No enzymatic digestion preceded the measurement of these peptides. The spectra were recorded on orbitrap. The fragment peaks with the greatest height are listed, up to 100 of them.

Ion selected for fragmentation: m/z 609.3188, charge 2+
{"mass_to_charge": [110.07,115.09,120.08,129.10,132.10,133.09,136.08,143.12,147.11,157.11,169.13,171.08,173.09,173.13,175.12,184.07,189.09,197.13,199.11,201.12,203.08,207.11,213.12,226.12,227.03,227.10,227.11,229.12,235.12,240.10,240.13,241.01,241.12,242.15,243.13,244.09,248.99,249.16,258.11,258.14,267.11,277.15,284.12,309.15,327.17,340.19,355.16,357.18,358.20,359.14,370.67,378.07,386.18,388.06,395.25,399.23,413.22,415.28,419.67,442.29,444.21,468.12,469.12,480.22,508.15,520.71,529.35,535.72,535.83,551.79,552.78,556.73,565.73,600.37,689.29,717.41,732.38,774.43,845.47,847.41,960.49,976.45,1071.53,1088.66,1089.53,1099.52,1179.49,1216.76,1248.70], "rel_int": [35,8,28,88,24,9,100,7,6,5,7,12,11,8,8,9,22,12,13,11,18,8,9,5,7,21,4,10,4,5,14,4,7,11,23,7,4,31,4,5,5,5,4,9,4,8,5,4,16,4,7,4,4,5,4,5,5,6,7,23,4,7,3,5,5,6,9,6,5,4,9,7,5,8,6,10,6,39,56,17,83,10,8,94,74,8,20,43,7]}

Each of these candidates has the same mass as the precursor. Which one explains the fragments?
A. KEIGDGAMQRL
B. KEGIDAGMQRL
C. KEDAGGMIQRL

C, namely KEDAGGMIQRL.

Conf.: firm
Fragment ions: 132.10 is y1, 240.13 is b2-H2O, 241.12 is b2-NH3, 244.09 is int. DAG, 258.14 is b2, 355.16 is b3-H2O, 399.23 is y3-NH3, 444.21 is b4, 529.35 is y4, 689.29 is b7, 717.41 is y6, 774.43 is y7, 845.47 is y8, 960.49 is y9, 1071.53 is y10-H2O, 1089.53 is y10